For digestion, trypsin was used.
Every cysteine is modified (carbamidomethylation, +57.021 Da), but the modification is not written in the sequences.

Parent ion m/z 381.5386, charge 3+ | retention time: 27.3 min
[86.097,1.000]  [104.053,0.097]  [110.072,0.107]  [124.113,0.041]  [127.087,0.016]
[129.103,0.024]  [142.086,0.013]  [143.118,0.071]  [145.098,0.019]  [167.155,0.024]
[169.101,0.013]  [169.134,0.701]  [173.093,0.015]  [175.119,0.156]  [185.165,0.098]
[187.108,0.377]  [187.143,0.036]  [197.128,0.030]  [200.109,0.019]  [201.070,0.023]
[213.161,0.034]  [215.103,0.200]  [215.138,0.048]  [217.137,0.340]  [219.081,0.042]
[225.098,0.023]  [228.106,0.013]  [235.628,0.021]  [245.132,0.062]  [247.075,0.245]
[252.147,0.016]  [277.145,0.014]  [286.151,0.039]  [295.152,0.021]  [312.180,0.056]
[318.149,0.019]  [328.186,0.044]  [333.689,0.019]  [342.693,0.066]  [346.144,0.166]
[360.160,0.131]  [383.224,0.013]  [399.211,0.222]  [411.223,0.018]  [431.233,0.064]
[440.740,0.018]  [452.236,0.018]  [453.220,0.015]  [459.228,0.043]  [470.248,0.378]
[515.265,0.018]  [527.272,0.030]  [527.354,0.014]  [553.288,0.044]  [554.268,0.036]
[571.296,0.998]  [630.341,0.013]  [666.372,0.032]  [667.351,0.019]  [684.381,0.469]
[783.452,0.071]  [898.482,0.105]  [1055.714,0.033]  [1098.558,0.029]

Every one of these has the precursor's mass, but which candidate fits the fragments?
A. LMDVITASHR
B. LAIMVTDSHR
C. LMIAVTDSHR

LMDVITASHR (A).

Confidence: 0.99
Marked peaks:
  86.097 imm(L/I)
  571.296 y5
  684.381 y6
  470.248 y4
  187.108 int. DV-CO
  217.137 a2
  247.075 int. MD
  399.211 y3
  215.103 int. DV
  346.144 int. MDV
  175.119 y1
  360.160 b3
  110.072 imm(H)
  898.482 y8
  185.165 int. VI-CO
  104.053 imm(M)
  783.452 y7
  342.693 y6++
  431.233 a4
  245.132 b2
  312.180 y2
  215.138 int. IT
  553.288 y5-H2O
  328.186 int. DVI
  459.228 b4
  219.081 int. MD-CO
  286.151 y5++
  187.143 int. IT-CO
  554.268 y5-NH3
  213.161 int. VI
  666.372 y6-H2O
  197.128 int. IT-H2O
  225.098 int. SH
  295.152 y2-NH3
  235.628 y4++
  145.098 int. TA-CO
  333.689 y6-H2O++
  200.109 y3++
  667.351 y6-NH3
  452.236 y4-H2O
  515.265 y9++
  440.740 y8-H2O++
  173.093 int. TA
  453.220 y4-NH3
  277.145 y5-H2O++
  383.224 y7-H2O++